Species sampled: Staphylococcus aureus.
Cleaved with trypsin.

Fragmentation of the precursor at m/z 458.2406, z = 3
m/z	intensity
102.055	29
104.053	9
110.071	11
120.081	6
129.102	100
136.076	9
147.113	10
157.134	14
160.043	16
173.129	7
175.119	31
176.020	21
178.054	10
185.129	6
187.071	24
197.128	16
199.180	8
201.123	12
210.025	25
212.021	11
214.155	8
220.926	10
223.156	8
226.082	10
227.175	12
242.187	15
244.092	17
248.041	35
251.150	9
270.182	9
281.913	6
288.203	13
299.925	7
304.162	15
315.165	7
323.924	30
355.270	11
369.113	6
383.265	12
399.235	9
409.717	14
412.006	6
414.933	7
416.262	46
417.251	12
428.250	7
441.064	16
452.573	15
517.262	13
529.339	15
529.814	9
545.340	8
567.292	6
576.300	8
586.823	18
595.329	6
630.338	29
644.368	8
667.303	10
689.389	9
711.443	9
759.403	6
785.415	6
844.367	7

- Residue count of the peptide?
  Residue count: 12.

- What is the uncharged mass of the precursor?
  The neutral mass is 1371.700 Da, from (m/z − 1.00728) × 3.

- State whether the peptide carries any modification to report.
  Yes. Modification(s): deamidation on N7.

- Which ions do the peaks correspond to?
  102.055 (imm E); 175.119 (y1); 288.203 (y2); 315.165 (b3); 399.235 (y3-NH3); 416.262 (y3); 428.250 (b4); 529.339 (y4); 644.368 (y5); 759.403 (y6); 844.367 (b8)

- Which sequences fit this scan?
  {"AKDIEGN(+0.98)DIQLR": 0.98}

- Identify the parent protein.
  Peptide deformylase (def, P68826), residues 132 to 143; number of other genes with the same peptide: 2.

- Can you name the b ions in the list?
  b3, b4 and b8.

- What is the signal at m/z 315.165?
  Ion b3 is the peak at m/z 315.165: the first 3 residues (AKD), charge 1+.

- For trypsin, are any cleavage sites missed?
  Yes, 1: after K2.